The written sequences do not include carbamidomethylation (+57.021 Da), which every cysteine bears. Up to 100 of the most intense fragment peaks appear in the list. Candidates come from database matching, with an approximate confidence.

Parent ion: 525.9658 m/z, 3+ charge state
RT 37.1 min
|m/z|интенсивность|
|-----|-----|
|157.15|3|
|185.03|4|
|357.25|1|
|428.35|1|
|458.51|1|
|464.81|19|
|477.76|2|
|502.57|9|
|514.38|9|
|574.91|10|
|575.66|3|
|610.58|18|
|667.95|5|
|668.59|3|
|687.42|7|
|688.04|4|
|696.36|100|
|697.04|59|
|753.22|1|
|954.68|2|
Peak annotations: 458.51 = y4; 954.68 = y9; 574.91 = y11^2+ +GH; 610.58 = y12^2+ +A; 667.95 = y13^2+ +N[Deamidated]; 696.36 = y14^2+ +G; 464.81 = y14^3+; 502.57 = y15^3+ +L; 185.03 = b2 +AL; 357.25 = b4 +GN[Deamidated]; 428.35 = b5 +A; 687.42 = y14-H2O^2+; 157.15 = a2
Possible identities:
- ALGN[Deamidated]AGHPASIKPITK: 0.90
Theoretical neutral mass: 1574.8780 Da
Precursor error: -1.6 ppm
Intensity explained: 69%
Bonds covered: 7 of 15
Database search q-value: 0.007
Precursor neutral mass: 1574.876 Da

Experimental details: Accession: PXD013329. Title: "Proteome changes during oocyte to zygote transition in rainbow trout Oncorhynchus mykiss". The origin of the sample is Oncorhynchus mykiss. Experimental condition: material: egg; extract: 1% SDS lysate, in-gel trypsin digest. Enzymatic digestion was performed using trypsin. The peptide ions were fragmented by CID; the mass spectrometer was LTQ Orbitrap Elite. Fragments were measured at unit resolution, so match them within 0.5 m/z.